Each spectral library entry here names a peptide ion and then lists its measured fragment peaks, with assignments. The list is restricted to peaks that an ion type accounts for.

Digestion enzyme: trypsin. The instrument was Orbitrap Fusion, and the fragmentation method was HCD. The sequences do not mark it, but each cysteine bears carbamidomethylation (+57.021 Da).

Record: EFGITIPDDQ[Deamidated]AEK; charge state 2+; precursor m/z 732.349
129.102 82 y1-18
147.113 66 y1
249.124 175 a2
259.108 180 b2-18
334.140 340 b3
347.193 69 y3
419.231 72 int. FGIT
457.157 88 int. PDDQ[Deamidated]
528.194 81 int. PDDQ[Deamidated]A
530.262 138 b5-18
591.263 104 y5
657.237 103 int. PDDQ[Deamidated]AE
803.343 999 y7
916.427 147 y8
1017.474 340 y9
1130.554 54 y10
1187.578 70 y11
Confidence: high, 95%